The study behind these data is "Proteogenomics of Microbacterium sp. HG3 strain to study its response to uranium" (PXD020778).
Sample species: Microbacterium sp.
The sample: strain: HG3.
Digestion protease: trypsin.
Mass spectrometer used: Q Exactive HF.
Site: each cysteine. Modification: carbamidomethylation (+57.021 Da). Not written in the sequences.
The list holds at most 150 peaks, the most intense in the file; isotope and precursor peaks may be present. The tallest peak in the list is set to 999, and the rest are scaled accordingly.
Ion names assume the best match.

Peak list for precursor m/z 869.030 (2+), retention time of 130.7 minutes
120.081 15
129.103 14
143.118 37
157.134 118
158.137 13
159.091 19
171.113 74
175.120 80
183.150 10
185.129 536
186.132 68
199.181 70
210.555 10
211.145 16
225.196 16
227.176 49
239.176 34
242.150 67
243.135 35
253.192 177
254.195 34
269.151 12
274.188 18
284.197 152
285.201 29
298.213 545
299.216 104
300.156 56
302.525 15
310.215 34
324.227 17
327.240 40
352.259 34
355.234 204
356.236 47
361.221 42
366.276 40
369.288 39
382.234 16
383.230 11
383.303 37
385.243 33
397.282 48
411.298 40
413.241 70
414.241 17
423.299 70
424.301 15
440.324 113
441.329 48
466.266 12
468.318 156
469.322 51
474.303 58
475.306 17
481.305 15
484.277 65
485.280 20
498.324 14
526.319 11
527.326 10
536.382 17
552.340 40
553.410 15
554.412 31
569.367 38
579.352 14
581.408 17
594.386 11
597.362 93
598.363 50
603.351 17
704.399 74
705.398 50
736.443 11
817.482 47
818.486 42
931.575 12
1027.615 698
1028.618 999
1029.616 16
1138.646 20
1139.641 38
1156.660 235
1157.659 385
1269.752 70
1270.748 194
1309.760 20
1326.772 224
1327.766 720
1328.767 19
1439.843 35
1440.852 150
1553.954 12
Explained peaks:
y(1) +R 175.120
y(2) +V 274.188
y(3) +S 361.221
y(4) +L 474.303
y(5) +E 603.351
y(6) +T 704.399
y(7) +L 817.482
y(9) +PL 1027.615
y(10) +E 1156.660
y(11) +L 1269.752
y(12) +G 1326.772
y(13) +L 1439.843
b(2) +LA 185.129
b(3) +L 298.213
b(4) +L 411.298
b(5) +G 468.318
b(6) +L 581.408
y(10)-H2O 1138.646
y(10)-NH3 1139.641
y(12)-NH3 1309.760
a(2) 157.134
a(4) 383.303
a(5) 440.324
a(6) 553.410
int. LG-CO 143.118
int. LG 171.113
int. PL-CO 183.150
int. LL-CO 199.181
int. PL 211.145
int. LL 227.176
int. LE 243.135
int. LLG 284.197
int. GLE 300.156
int. PLL 324.227
int. ALLG 355.234
int. LLGL 397.282
int. LGLE 413.241
a(2) 13C 158.137
b(2) 13C 186.132
int. LLG 13C 285.201
b(3) 13C 299.216
int. ALLG 13C 356.236
int. LGLE 13C 414.241
a(5) 13C 441.329
b(5) 13C 469.322
y(4) 13C 475.306
y(6) 13C 705.398
y(7) 13C 818.486
Peptide call: LALLGLEPLLTELSVR
How sure: secure, 99%
Intensity explained: 55%
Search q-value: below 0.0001
Observed mass: 1736.045 Da